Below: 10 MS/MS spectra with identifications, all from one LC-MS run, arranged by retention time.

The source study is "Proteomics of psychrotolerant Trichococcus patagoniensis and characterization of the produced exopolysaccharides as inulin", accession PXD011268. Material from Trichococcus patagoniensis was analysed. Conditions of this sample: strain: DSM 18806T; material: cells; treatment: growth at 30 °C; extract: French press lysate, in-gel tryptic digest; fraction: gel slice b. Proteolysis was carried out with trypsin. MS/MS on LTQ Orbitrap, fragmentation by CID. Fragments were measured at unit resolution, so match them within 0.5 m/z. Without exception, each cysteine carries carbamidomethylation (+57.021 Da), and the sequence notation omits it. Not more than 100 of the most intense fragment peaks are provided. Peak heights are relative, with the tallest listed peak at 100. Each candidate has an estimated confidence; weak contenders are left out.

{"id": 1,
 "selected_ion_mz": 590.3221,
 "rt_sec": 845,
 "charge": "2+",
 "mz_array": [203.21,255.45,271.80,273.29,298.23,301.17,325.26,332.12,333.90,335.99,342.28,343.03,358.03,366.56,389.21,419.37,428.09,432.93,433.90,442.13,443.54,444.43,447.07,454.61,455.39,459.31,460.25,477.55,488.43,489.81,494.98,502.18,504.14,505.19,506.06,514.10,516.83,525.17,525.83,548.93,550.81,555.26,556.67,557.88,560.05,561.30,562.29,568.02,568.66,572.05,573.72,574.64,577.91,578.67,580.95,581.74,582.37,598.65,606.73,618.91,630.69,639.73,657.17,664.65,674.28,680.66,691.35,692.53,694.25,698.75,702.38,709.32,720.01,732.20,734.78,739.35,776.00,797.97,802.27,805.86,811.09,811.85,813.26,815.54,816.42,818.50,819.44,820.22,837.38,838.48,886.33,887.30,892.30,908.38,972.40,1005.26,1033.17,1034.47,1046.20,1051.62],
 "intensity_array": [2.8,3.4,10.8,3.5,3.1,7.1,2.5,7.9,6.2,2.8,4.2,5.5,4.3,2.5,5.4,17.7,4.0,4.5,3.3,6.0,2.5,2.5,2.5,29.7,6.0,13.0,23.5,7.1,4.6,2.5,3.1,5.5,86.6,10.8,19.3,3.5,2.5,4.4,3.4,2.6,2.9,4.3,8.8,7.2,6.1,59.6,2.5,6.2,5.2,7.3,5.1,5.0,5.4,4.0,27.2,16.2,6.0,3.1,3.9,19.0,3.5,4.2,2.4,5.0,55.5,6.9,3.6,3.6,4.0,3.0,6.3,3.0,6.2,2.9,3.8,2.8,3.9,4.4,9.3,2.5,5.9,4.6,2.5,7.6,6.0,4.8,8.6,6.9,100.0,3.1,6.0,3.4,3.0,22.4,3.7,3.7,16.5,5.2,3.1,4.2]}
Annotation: 271.80 b3, 332.12 y3, 343.03 b4, 419.37 y7^2, 454.61 y8^2, 460.25 y4, 504.14 y9^2, 506.06 b5, 561.30 y5, 562.29 y5 iso1, 580.95 precursor-18^2, 674.28 y6, 819.44 y7-18, 837.38 y7, 838.48 y7 iso1, 908.38 y8, 1033.17 b10
Interpretation: GDVAYITKGQK
Estimated probability: 99%
Also possible: none in contention
Calculated monoisotopic mass: 1178.6295 Da; Precursor mass error: +0.1 ppm; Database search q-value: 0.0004; Protein: Mannose-1-phosphate guanylyltransferase (C8U37_10250, A0A2T5IQ47); Species: Trichococcus patagoniensis; Precursor neutral mass: 1178.630 Da

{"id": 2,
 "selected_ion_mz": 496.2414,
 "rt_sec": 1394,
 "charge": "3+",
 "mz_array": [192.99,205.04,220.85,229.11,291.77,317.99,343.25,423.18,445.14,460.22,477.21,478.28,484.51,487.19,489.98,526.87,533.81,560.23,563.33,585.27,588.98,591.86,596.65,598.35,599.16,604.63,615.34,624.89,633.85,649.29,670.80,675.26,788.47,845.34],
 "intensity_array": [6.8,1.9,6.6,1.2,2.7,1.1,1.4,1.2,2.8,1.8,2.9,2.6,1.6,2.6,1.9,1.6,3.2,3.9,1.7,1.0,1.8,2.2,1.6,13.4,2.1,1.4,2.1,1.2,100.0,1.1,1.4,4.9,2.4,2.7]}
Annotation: 192.99 a2, 220.85 b2, 477.21 y12^3, 533.81 y9^2, 598.35 y10^2, 633.85 y11^2, 675.26 y6, 788.47 y7
Interpretation: GYAEDYLGEKVDK
Estimated probability: 99%
Also possible: none in contention
Calculated monoisotopic mass: 1485.6987 Da; Precursor mass error: +2.4 ppm; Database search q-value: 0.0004; Protein: Chaperone protein DnaK (dnaK, A0A2T5ILN3); Species: Trichococcus patagoniensis; Precursor neutral mass: 1485.702 Da

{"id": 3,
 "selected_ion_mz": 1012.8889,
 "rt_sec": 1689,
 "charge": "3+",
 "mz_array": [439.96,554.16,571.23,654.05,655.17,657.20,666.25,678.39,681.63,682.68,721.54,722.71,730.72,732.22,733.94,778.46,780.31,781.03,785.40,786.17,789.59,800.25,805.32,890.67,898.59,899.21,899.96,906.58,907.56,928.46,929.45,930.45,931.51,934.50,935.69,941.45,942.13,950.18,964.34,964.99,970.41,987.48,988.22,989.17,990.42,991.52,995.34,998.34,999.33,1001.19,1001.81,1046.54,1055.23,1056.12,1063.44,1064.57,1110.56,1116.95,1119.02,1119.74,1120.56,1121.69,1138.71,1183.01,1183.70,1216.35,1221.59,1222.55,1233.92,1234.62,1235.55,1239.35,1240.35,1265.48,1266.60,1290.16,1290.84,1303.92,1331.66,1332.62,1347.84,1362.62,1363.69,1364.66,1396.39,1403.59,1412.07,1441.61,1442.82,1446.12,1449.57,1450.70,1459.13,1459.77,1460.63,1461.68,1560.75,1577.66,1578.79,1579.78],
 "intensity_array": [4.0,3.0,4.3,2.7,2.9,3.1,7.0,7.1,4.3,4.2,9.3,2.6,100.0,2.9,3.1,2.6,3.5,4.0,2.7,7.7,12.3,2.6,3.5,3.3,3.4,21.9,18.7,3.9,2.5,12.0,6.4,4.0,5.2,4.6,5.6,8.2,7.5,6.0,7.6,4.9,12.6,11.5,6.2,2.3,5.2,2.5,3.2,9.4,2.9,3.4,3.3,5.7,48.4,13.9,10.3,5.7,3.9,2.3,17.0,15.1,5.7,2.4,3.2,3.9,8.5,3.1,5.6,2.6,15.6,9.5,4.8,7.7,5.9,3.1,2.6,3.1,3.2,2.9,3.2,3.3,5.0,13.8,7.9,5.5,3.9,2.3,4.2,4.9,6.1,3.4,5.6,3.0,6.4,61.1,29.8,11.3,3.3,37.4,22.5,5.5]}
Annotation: 554.16 b5-17, 571.23 b5, 730.72 y13^2, 789.59 b14^2, 805.32 y7, 899.21 y16^2, 928.46 b8, 929.45 b8 iso1, 934.50 y8, 987.48 b18^2, 1055.23 y19^2, 1063.44 y9, 1064.57 y9 iso1, 1119.02 y20^2, 1138.71 b10, 1233.92 y22^2, 1265.48 y11, 1266.60 y11 iso1, 1290.16 y23^2, 1362.62 y12, 1363.69 y12 iso1, 1459.77 y13, 1460.63 y13 iso1, 1577.66 b14, 1578.79 b14 iso1
Interpretation: TIENLTKKPITPLQPPSDEEAFRGQVK
Estimated probability: 99%
Also possible: none in contention
Calculated monoisotopic mass: 3035.6291 Da; Precursor mass error: +5.2 ppm; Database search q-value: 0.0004; Protein: DEAD-box ATP-dependent RNA helicase CshA (cshA, A0A2T5IF61); Species: Trichococcus patagoniensis; Precursor neutral mass: 3035.645 Da

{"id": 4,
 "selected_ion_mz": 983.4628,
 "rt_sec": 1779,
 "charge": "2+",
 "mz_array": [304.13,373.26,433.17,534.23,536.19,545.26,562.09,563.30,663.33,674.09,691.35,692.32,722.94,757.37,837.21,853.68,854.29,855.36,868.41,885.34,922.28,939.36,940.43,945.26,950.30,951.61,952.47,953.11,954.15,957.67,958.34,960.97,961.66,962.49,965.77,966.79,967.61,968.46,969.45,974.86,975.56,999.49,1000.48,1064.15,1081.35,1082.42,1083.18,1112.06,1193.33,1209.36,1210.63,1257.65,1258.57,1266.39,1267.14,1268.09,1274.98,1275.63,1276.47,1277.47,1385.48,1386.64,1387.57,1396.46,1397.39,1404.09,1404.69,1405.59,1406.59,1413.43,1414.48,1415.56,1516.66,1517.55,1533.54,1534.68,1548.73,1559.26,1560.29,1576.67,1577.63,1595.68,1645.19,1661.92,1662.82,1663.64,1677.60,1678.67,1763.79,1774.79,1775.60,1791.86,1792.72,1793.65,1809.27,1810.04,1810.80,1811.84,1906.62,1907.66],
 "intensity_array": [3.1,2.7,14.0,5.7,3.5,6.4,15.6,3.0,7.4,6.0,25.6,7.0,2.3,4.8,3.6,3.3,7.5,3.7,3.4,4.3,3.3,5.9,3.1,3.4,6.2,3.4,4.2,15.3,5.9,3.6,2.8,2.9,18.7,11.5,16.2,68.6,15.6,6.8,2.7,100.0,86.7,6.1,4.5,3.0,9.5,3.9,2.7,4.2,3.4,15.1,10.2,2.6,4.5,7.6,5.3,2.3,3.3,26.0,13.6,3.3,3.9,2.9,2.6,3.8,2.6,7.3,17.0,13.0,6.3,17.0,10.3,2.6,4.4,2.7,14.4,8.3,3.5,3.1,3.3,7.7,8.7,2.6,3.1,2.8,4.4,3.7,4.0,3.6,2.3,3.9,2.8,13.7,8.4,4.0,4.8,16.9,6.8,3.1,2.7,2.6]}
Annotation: 304.13 b2, 373.26 y3-17, 433.17 b3, 534.23 a4, 536.19 y4-17, 545.26 b4-17, 562.09 b4, 663.33 a5, 691.35 b5, 692.32 b5 iso1, 757.37 y6, 837.21 b6-17, 854.29 b6, 855.36 b6 iso1, 868.41 y7-17, 885.34 y7, 974.86 precursor-18^2, 999.49 y8, 1000.48 y8 iso1, 1081.35 b8, 1082.42 b8 iso1, 1209.36 b9, 1257.65 y10-18, 1258.57 y10-17, 1275.63 y10, 1276.47 y10 iso1, 1404.69 y11, 1405.59 y11 iso1, 1413.43 b11, 1414.48 b11 iso1, 1516.66 y12-17, 1517.55 y12-17 iso1, 1533.54 y12, 1534.68 y12 iso1, 1548.73 a12, 1576.67 b12, 1577.63 b12 iso1, 1662.82 y13, 1663.64 y13 iso1, 1677.60 b13, 1678.67 b13 iso1, 1763.79 a14, 1774.79 b14-17, 1775.60 b14-17 iso1, 1791.86 b14, 1792.72 b14 iso1, 1810.04 y14
Interpretation: RFEEEYINQGFYTNR
Estimated probability: 99%
Also possible: none in contention
Calculated monoisotopic mass: 1964.9017 Da; Precursor mass error: +4.8 ppm; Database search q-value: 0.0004; Protein: V-type ATP synthase beta chain (atpB, A0A2T5IRH0); Species: Trichococcus patagoniensis; Precursor neutral mass: 1964.911 Da

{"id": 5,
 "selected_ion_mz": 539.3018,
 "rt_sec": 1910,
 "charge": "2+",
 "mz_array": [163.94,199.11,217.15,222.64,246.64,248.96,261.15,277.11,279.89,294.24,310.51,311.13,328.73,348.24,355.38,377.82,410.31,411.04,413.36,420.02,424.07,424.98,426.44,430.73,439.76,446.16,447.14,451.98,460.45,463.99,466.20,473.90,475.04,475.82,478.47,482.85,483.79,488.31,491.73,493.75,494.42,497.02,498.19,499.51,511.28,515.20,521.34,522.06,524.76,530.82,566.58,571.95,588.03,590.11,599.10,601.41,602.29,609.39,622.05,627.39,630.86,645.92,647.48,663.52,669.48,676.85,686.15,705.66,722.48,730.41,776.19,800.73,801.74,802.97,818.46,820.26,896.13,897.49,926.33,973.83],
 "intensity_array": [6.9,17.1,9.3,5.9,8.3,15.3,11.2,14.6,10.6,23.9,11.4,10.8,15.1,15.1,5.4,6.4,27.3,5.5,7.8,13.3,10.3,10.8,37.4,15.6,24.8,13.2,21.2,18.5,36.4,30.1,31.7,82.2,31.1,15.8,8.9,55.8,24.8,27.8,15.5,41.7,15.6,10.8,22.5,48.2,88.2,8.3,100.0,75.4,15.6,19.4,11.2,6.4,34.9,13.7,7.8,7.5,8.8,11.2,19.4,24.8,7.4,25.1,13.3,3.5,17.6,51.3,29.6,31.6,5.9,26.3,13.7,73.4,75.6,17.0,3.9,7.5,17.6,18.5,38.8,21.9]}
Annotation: 277.11 b2, 348.24 b3, 488.31 y4, 601.41 y5, 730.41 y6, 801.74 y7, 897.49 y8-17
Interpretation: YLAEIIEAR
Estimated probability: 90%
Also possible: none in contention
Calculated monoisotopic mass: 1076.5866 Da; Precursor mass error: +2.3 ppm; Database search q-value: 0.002; Protein: Cell division protein FtsA (ftsA, A0A2T5IR26); Species: Trichococcus patagoniensis; Precursor neutral mass: 1076.589 Da

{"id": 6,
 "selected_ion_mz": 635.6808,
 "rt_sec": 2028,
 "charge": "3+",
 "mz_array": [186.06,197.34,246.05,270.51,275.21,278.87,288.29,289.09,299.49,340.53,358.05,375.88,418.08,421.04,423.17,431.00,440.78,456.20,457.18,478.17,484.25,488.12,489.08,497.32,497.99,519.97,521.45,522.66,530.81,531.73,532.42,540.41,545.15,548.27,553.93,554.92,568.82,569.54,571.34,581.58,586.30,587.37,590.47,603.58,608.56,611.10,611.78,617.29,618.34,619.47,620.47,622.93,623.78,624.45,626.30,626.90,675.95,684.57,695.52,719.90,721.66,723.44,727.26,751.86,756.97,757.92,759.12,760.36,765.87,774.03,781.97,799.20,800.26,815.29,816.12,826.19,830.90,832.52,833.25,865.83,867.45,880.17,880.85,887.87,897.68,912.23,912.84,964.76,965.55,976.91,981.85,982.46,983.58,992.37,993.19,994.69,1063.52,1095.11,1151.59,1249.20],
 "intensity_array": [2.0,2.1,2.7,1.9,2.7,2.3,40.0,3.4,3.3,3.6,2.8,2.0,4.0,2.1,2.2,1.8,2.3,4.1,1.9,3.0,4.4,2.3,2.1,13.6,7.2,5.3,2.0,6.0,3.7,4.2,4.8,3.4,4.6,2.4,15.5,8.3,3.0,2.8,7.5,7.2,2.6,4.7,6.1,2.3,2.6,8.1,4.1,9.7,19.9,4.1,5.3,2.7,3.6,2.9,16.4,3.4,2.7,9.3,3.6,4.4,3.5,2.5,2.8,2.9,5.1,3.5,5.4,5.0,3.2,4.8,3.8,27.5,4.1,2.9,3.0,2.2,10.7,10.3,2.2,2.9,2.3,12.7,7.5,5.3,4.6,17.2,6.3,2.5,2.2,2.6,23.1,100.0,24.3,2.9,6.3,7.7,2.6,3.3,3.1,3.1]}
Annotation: 246.05 y2, 288.29 b9-18^3, 497.32 b10^2, 553.93 b11^2 or b15^3, 611.10 b12^2, 684.57 y12^2, 799.20 y6, 800.26 y6 iso1, 830.90 b15^2, 832.52 y15^2, 880.17 b9 or b16^2, 912.23 y7
Interpretation: IKASHASANLIDQYFVK
Estimated probability: 99%
Also possible: none in contention
Calculated monoisotopic mass: 1904.0156 Da; Precursor mass error: +2.6 ppm; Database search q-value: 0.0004; Protein: DEAD-box ATP-dependent RNA helicase CshA (cshA, A0A2T5IF61); Species: Trichococcus patagoniensis; Precursor neutral mass: 1904.021 Da

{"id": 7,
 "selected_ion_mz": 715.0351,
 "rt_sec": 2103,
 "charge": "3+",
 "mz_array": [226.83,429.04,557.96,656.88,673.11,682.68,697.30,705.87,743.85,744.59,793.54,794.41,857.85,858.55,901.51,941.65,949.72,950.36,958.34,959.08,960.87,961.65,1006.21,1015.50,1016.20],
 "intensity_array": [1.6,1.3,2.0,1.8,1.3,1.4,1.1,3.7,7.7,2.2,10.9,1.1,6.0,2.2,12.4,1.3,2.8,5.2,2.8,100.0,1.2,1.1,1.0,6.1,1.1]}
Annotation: 557.96 b5, 743.85 y13^2, 793.54 y14^2, 857.85 y15^2, 901.51 y16^2, 949.72 y17-18^2, 959.08 y17^2, 1015.50 y18^2
Interpretation: LLDSEVAAEAIELRNEQKD
Estimated probability: 90%
Also possible: none in contention
Calculated monoisotopic mass: 2142.0804 Da; Precursor mass error: +1.4 ppm; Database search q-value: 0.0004; Protein: UDP-N-acetylmuramyl-tripeptide synthetase (murE, A0A2T5IMI4); Species: Trichococcus patagoniensis; Precursor neutral mass: 2142.083 Da

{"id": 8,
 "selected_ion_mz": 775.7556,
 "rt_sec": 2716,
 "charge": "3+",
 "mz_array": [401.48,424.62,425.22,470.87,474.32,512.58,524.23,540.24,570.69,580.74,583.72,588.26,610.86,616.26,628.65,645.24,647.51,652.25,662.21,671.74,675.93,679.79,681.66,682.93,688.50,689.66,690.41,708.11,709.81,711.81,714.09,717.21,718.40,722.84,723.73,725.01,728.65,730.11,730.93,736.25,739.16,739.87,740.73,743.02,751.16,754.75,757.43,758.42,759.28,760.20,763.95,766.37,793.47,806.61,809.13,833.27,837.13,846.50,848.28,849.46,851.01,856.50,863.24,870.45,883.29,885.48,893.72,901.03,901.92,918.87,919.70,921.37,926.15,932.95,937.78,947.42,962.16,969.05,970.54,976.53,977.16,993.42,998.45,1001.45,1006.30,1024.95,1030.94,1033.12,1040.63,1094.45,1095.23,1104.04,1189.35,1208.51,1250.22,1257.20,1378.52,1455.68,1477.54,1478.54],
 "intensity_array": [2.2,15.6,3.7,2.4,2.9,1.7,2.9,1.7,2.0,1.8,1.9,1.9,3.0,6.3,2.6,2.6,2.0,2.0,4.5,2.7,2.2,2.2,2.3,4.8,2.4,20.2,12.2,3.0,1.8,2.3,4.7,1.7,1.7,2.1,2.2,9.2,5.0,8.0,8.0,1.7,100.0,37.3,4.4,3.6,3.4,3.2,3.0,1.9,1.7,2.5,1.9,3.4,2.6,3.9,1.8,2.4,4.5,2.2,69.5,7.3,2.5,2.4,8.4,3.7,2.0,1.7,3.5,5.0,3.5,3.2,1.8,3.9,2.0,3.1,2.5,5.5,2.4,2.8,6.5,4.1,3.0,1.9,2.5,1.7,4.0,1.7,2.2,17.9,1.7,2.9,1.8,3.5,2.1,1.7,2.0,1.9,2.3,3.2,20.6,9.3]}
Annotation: 424.62 y7^2, 616.26 b10^2, 679.79 y11^2, 689.66 b11^2, 730.11 b12-18^2, 739.16 b12^2, 751.16 y6, 848.28 y7, 849.46 y7 iso1, 863.24 y14^2, 870.45 b7, 947.42 y8, 976.53 y16^2, 1033.12 y17^2, 1094.45 y9, 1378.52 b11, 1455.68 y12, 1477.54 b12, 1478.54 b12 iso1
Interpretation: LM(ox)INLLRPTYFVPVQGEYR
Estimated probability: 99%
Also possible: none in contention
Calculated monoisotopic mass: 2324.2351 Da; Precursor mass error: +4.2 ppm; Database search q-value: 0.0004; Protein: Ribonuclease J (rnj, A0A2T5IRE2); Species: Trichococcus patagoniensis; Precursor neutral mass: 2324.245 Da

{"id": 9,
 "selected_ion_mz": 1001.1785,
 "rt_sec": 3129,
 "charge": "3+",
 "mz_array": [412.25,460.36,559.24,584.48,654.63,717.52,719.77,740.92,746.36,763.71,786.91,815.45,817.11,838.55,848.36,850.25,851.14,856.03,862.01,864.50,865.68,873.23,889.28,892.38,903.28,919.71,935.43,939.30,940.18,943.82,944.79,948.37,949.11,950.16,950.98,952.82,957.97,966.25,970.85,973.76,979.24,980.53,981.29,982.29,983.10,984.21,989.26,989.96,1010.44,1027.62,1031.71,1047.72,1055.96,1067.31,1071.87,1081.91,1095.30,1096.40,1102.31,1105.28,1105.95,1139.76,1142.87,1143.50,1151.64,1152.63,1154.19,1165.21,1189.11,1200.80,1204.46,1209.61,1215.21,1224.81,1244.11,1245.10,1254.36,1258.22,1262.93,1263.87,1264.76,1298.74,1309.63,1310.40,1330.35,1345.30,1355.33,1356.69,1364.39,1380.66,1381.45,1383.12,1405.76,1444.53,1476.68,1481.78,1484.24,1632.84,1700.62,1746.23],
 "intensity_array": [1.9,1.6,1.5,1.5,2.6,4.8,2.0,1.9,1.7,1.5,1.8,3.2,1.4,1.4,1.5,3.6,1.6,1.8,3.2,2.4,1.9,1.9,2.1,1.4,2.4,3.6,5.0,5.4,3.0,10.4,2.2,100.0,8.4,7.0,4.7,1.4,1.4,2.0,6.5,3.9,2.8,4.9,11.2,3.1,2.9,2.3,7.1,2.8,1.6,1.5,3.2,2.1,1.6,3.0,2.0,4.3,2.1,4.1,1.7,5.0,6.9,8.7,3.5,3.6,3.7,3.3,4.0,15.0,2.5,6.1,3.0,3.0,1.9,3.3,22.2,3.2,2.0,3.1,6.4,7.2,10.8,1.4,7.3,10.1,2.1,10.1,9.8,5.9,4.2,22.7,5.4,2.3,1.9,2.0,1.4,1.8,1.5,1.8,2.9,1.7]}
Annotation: 948.37 b19^2, 1067.31 y20^2, 1139.76 b23-18^2 or b12-17, 1165.21 y22^2, 1200.80 y23^2, 1244.11 y24^2, 1309.63 y25^2, 1345.30 y26^2, 1380.66 y27^2
Interpretation: QIAAMSAPVISSVGHETDTTLADFVADVR
Estimated probability: 90%
Also possible: none in contention
Calculated monoisotopic mass: 3000.4863 Da; Precursor mass error: +9.1 ppm; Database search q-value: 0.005; Protein: Exodeoxyribonuclease 7 large subunit (xseA, A0A2T5IKH0); Species: Trichococcus patagoniensis; Precursor neutral mass: 3000.514 Da

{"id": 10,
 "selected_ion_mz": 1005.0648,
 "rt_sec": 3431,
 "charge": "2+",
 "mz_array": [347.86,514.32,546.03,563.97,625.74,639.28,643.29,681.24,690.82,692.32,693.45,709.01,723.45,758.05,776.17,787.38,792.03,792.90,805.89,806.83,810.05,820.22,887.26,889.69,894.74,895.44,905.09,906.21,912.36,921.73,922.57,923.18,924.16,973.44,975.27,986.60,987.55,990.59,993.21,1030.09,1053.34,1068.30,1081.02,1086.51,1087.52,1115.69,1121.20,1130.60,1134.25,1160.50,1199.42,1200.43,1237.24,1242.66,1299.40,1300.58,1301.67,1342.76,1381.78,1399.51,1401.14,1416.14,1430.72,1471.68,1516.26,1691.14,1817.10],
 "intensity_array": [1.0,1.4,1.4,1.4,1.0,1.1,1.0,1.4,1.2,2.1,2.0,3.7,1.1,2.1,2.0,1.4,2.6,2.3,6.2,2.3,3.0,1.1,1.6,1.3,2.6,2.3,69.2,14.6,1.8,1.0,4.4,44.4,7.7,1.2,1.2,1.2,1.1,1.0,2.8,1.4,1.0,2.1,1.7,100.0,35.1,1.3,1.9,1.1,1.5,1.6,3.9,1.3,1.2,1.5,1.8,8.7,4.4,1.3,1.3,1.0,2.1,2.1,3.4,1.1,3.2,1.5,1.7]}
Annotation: 692.32 y6, 709.01 b6, 758.05 y14^2, 792.03 b7-18, 810.05 b7, 895.44 a8, 905.09 b8-18, 906.21 b8-18 iso1, 923.18 b8, 924.16 b8 iso1, 1068.30 y10-18, 1086.51 y10, 1087.52 y10 iso1, 1199.42 y11, 1300.58 y12, 1301.67 y12 iso1, 1430.72 b13
Interpretation: AYLFDVTIPTPVLSFAVR
Estimated probability: 99%
Also possible: none in contention
Calculated monoisotopic mass: 2008.1033 Da; Precursor mass error: +5.8 ppm; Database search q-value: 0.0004; Protein: phosphoglucomutase (alpha-D-glucose-1,6-bisphosphate-dependent) (C8U37_10249, A0A2T5IQ57); Species: Trichococcus patagoniensis; Precursor neutral mass: 2008.115 Da